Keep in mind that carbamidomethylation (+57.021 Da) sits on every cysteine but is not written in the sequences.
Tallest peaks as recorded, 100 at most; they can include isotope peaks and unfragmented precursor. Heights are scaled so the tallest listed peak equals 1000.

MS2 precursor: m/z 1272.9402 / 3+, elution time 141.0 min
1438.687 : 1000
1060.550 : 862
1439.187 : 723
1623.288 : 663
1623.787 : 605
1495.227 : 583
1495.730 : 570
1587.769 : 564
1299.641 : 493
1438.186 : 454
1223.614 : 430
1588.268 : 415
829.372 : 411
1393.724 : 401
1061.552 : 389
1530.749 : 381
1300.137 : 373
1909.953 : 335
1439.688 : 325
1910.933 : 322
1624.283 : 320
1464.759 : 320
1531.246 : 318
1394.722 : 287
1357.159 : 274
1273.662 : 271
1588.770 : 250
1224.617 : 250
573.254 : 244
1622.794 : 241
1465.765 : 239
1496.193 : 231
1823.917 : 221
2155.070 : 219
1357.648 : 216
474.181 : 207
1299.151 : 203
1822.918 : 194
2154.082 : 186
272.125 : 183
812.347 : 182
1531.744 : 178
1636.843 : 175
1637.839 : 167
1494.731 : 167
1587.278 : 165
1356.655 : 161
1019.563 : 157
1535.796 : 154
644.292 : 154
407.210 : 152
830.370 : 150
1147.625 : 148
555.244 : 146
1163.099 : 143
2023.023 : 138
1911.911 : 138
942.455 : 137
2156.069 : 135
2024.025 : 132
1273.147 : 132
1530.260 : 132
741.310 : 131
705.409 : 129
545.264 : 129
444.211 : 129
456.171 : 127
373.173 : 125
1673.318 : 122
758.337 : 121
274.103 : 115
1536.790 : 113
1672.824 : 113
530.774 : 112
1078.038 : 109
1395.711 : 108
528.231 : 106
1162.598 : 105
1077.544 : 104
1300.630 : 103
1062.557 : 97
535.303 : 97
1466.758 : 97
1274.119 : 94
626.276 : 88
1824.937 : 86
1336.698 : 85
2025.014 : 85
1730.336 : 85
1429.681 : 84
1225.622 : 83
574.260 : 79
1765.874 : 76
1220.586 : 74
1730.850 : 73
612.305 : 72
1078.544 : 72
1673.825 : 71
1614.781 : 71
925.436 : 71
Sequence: AEASDVANAIYDGTDAVMLSGETAAGLYPEEAVKTMR (prob. 0.99)
Theoretical neutral mass: 3815.7870 Da
Mass error: +3.1 ppm
Cleavages seen: 25 of 36
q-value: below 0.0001
Taxon: Staphylococcus aureus
Neutral mass: 3815.799 Da
Fragment assignments:
y3	407.210
y4	535.303
y6	705.409
y9	1060.550
y9(2+)	530.774
y10	1223.614
y10(2+)	612.305
y11	1336.698
y12	1393.724
y13	1464.759
y14	1535.796
y15	1636.843
y16	1765.874
y17	1822.918
y18	1909.953
y19	2023.023
y20	2154.082
y20(2+)	1077.544
y22(2+)	1162.598
y25(2+)	1299.151
y26(2+)	1356.655
y27(2+)	1438.186
y28(2+)	1494.731
y29(2+)	1530.260
y30(2+)	1587.278
y31(2+)	1622.794
b3	272.125
b5	474.181
b6	573.254
b7	644.292
b8	758.337
b9	829.372
b10	942.455
y27-17(2+)	1429.681
b5-18	456.171
b6-18	555.244
b7-18	626.276
b8-17	741.310
b9-17	812.347
b10-17	925.436
int ASD	274.103
int ASDV	373.173
b6 iso1	574.260
b9 iso1	830.370
y9 iso1	1061.552
y9 iso2	1062.557
y20(2+) iso1	1078.038
y20(2+) iso2	1078.544
y22(2+) iso1	1163.099
y10 iso1	1224.617
y10 iso2	1225.622
y25(2+) iso1	1299.641
y25(2+) iso2	1300.137
y25(2+) iso3	1300.630
y26(2+) iso1	1357.159
y12 iso1	1394.722
y27(2+) iso1	1438.687
y27(2+) iso2	1439.187
y27(2+) iso3	1439.688
y13 iso1	1465.765
y13 iso2	1466.758
y29(2+) iso1	1530.749
y29(2+) iso2	1531.246
y29(2+) iso3	1531.744
y14 iso1	1536.790
y30(2+) iso1	1587.769
y30(2+) iso2	1588.268
y30(2+) iso3	1588.770
y31(2+) iso1	1623.288
y31(2+) iso2	1623.787
y31(2+) iso3	1624.283
y15 iso1	1637.839
y17 iso1	1823.917
y19 iso1	2024.025
y19 iso2	2025.014
y20 iso1	2155.070
y20 iso2	2156.069

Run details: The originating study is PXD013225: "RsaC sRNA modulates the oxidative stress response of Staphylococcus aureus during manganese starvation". The sample material stems from Staphylococcus aureus. Sample details: material: cytoplasmic proteins; method: label-free nanoLC-MS/MS. Peptides were produced with trypsin as the protease.